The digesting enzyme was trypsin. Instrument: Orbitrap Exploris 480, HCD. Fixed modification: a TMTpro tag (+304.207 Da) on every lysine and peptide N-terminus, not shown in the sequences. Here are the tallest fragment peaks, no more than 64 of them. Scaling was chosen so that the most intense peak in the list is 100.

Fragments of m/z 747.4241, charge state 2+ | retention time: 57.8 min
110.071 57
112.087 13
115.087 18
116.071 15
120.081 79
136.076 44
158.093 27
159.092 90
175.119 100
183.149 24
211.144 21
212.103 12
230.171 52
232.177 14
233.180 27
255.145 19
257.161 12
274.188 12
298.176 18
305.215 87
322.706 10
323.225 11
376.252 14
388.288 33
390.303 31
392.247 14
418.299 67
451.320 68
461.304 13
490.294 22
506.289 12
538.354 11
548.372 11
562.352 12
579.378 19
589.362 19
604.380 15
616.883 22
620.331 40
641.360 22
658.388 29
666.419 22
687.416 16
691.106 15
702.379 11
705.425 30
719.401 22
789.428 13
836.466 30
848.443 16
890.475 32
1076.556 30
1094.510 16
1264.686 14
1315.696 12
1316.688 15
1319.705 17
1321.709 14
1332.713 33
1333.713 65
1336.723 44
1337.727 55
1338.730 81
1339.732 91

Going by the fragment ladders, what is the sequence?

With m/z 747.4241 and charge 2+, the precursor has a neutral mass of 1492.834 Da.

y fragments, read from the C-terminus, starting with one water and one proton (19.018):
y1 175.119: +156.101 = R
y2 274.188: +99.069 = V
y 658.388: +384.200 = a gap that this step does not resolve
y 789.428: +131.040 = M
y 890.475: +101.047 = T
y 1076.556: +186.081 = W
Gap from the last y ion to MH+: 417.28 = L/I with the terminal +304.21

Start at 1.007 (a proton) and follow the b series from the N-terminus:
b1 418.299: +417.292 = L/I with the terminal +304.21
b2 604.380: +186.081 = W
b3 705.425: +101.045 = T
b4 836.466: +131.041 = M

These steps get as far as LWTM[384.200]VR, leaving the gaps open. L = Leu or Ile.

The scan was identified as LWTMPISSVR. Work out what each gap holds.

384.200 Da is PISS, whose residues add up to 384.201.
Total: 1492.840 Da calculated, 1492.834 Da from the precursor.

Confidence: 99%
Assigned peaks:
- 112.09: immonium R-NH3
- 158.09: y1-NH3
- 159.09: immonium W
- 175.12: y1
- 257.16: y2-NH3
- 274.19: y2
- 298.18: int PIS
- 305.22: intact tag
- 390.30: a1
- 418.30: b1
- 604.38: b2
- 641.36: y6-NH3
- 658.39: y6
- 687.42: b3-H2O
- 705.43: b3
- 789.43: y7
- 836.47: b4
- 890.48: y8
- 1076.56: y9